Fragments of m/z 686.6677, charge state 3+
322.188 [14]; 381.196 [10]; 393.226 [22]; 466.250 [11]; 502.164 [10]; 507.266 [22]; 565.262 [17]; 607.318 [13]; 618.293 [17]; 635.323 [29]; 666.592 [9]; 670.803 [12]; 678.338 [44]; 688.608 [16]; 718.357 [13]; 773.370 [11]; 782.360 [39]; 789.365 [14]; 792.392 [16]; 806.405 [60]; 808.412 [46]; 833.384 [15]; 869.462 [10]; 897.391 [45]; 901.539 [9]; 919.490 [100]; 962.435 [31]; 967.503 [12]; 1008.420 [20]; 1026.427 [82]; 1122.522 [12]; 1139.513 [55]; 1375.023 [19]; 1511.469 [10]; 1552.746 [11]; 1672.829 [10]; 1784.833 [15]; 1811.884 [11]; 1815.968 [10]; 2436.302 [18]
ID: IKSDYAQLLEDM[+15.9949]QNAFR
Estimated confidence: 0.99
Molecular formula: C89H140N24O30S
Monoisotopic mass: 2056.9888 Da
Precursor mass error: -3.7 ppm
Backbone bonds with an ion: 11 of 16
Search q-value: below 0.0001
From protein: V-type proton ATPase catalytic subunit A (ATP6V1A, P38606)
Protein positions: 597-613
Residues whose order the peaks leave open: I1-Y5, F16-R17
Interpreted peaks: [(322.188, "y2"), (393.226, "y3"), (507.266, "y4"), (635.323, "y5"), (782.360, "y6"), (897.391, "y7"), (1026.427, "y8"), (1139.513, "y9"), (607.318, "b5"), (678.338, "b6"), (806.405, "b7"), (919.490, "b8"), (833.384, "b14(2+)"), (618.293, "y5-17"), (718.357, "y6-64"), (962.435, "y8-64"), (1008.420, "y8-18"), (789.365, "b7-17")]

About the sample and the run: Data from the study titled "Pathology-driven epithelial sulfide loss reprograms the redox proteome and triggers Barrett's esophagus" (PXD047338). Taxonomy: Homo sapiens. Sample details: material: esophageal biopsy. Digested with trypsin. The instrument in this experiment was timsTOF Pro 2.